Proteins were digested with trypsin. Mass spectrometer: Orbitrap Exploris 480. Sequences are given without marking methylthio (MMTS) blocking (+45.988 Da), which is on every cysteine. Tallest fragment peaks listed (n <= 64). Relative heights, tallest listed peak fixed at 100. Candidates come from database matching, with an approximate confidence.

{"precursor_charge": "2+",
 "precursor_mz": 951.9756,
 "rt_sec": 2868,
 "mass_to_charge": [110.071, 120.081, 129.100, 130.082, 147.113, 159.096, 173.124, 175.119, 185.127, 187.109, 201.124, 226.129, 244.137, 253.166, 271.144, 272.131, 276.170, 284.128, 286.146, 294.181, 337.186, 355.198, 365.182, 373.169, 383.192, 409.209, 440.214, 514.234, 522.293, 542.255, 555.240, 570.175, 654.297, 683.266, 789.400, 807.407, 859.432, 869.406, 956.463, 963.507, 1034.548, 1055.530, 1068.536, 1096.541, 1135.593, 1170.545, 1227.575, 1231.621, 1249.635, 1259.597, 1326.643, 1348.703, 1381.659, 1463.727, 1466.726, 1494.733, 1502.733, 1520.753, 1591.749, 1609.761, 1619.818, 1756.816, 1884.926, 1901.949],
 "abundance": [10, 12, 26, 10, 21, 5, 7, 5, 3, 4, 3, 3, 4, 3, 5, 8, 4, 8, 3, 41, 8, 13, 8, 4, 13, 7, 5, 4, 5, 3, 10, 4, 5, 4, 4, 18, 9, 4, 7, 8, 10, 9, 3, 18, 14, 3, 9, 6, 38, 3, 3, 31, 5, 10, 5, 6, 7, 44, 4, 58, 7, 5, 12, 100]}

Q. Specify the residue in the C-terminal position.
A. Lysine, symbol K.

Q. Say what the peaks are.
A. 120.081: immonium F, 147.113: y1, 201.124: int(TV), 276.170: y2-H2O, 294.181: y2, 355.198: a4, 365.182: b4-H2O, 373.169: int(TVGD), 383.192: b4, 409.209: y3, 440.214: b5, 514.234: int(PGMLD), 522.293: y4, 555.240: b6, 789.400: y7-H2O, 807.407: y7, 869.406: b9, 963.507: y8, 1034.548: y9, 1068.536: a11, 1096.541: b11, 1135.593: y10, 1231.621: y11-H2O, 1249.635: y11, 1348.703: y12, 1381.659: b14, 1463.727: y13, 1494.733: b15, 1502.733: y14-H2O, 1520.753: y14, 1591.749: b16-H2O, 1609.761: b16, 1619.818: y15, 1756.816: b17

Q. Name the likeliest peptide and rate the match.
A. [Gln->pyro-Glu]-QATVGDVNTARPGMLDFK
Assignment confidence: high

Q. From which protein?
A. Voltage-dependent calcium channel gamma-like subunit (EOD39_1175, A0A444UFM3, Acipenser ruthenus), residues 126 to 143 (not unique: other genes encoding it, 2).

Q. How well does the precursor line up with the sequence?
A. Theory gives m/z 951.9726; the error is then +3.2 ppm.